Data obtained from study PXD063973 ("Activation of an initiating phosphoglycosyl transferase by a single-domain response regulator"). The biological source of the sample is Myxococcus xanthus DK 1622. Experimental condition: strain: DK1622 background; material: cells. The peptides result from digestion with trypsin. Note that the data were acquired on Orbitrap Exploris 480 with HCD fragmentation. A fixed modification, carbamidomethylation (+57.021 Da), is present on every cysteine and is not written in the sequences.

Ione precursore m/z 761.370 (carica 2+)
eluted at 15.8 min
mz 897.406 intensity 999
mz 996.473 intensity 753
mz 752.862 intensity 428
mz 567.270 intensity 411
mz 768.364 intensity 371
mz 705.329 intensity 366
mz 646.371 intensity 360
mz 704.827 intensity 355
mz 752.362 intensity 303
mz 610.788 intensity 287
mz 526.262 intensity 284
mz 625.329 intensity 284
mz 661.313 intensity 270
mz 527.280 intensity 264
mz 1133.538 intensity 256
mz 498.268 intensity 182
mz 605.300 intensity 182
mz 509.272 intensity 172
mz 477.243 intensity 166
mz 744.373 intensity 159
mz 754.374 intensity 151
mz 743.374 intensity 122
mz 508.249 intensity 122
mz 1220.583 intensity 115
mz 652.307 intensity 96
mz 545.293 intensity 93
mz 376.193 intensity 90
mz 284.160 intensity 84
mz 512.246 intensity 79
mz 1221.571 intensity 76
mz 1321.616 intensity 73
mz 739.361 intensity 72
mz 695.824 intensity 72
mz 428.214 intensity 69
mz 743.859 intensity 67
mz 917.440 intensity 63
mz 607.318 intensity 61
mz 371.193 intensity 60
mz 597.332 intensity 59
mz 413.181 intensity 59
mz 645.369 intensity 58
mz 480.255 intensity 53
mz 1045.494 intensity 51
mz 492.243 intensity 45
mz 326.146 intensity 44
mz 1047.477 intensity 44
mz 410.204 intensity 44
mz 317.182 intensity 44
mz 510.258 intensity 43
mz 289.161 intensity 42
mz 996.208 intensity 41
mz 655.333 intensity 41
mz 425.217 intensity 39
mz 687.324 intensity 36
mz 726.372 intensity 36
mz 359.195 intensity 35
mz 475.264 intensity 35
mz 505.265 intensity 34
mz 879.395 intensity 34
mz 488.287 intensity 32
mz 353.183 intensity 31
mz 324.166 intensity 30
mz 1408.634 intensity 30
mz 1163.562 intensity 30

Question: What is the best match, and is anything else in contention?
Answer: ISTSHVEYQTSNR, 99%

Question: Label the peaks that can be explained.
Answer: 284.160 b3-H2O, 289.161 y2, 324.166 internal-SHV, 326.146 internal-TSH, 371.193 b4-H2O, 376.193 y3, 413.181 internal-STSH, 425.217 internal-TSHV, 477.243 y4, 498.268 a5, 508.249 b5-H2O, 526.262 b5, 567.270 y9^2, 597.332 a6, 605.300 y5, 607.318 b6-H2O, 610.788 y10^2, 625.329 b6, 652.307 y11-H2O^2, 661.313 y11^2, 695.824 y12-H2O^2, 704.827 y12^2, 705.329 y12^2+i, 752.362 prec-H2O^2, 752.862 prec-NH3^2, 754.374 b7, 768.364 y6, 879.395 y7-H2O, 897.406 y7, 917.440 b8, 996.473 y8, 1045.494 b9, 1133.538 y9, 1321.616 y11, 1408.634 y12

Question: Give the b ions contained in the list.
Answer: b5, b6, b7, b8 and b9.

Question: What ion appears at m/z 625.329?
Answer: m/z 625.329 is b6: the first 6 residues (ISTSHV), charge 1+.

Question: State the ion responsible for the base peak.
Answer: m/z: 897.406 | Ion: y7 | Description: the last 7 residues (EYQTSNR), charge 1+